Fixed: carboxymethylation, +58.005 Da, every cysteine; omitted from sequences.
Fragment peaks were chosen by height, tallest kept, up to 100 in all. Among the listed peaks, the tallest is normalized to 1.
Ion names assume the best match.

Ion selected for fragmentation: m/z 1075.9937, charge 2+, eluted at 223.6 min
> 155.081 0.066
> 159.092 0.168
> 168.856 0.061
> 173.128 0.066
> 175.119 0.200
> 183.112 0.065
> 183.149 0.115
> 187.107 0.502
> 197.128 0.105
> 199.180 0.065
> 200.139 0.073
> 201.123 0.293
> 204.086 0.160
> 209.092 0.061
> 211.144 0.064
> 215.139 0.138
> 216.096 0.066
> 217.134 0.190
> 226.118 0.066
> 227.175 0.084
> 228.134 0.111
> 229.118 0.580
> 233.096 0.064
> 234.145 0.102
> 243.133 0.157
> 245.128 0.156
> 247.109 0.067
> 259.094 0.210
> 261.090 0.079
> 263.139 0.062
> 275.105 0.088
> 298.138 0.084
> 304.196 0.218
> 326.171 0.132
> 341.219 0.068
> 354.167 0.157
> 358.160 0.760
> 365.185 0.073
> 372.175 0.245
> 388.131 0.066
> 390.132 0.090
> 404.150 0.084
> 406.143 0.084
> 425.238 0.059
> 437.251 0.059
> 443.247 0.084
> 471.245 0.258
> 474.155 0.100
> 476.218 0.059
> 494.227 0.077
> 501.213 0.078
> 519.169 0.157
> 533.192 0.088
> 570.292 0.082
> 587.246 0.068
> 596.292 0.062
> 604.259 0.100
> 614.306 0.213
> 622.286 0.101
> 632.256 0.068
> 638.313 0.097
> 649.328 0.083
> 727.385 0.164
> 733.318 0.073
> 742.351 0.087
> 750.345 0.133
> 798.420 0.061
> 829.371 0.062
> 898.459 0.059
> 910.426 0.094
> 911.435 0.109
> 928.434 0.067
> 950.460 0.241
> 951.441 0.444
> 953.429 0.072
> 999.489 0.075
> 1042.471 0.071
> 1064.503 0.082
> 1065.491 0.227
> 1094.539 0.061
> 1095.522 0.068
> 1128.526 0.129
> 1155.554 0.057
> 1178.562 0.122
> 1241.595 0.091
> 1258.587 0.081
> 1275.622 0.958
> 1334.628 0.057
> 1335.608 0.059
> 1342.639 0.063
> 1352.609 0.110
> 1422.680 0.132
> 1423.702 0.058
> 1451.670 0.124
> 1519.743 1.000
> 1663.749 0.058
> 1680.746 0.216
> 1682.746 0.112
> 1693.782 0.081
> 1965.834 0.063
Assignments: 234.15 is y2 +SK, 365.19 is y3 +M, 494.23 is y4 +E, 622.29 is y5 +Q, 750.35 is y6 +Q, 950.46 is y8 +SL, 1065.49 is y9 +D, 1178.56 is y10 +L, 1275.62 is y11 +P, 638.31 is y11^2, 1422.68 is y12 +F, 1519.74 is y13 +P, 1680.75 is y14 +C, 229.12 is b2 +VE, 358.16 is b3 +E, 471.25 is b4 +L, 632.26 is b5 +C, 476.22 is y4-18, 733.32 is y6-17, 1258.59 is y11-17, 953.43 is y16-17^2, 201.12 is a2, 443.25 is a4, 604.26 is a5, 183.15 is int. PL-28, 211.14 is int. PL, 215.14 is int. EL-28, 217.13 is int. PF-28, 233.10 is int. EM-28, 243.13 is int. EL, 245.13 is int. PF, 247.11 is int. LC-28, 259.09 is int. EE, 261.09 is int. EM, 275.11 is int. LC, 326.17 is int. PLD, 354.17 is int. EEL-18, 372.18 is int. EEL, 404.15 is int. ELC, 406.14 is int. CPF, 533.19 is int. EELC, 570.29 is int. PFPLD
Top candidate: VEELCPFPLDSLQQEMSK
Certainty: high, 90%
Could also be: nothing close
Mods: only the fixed ones
Elemental formula: C93H147N21O33S2
Precursor mass error: -8.5 ppm
Residues whose order the peaks leave open: V1-E2, S11-L12, S17-K18

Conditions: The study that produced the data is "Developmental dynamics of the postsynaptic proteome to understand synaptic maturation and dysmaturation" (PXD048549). Organisms in this study: Callithrix jacchus and Mus musculus. The sample: health: normal; time: adult; extract: postsynaptic density fraction. The proteins underwent trypsin digestion. Fragmentation: HCD; instrument: Q Exactive HF-X.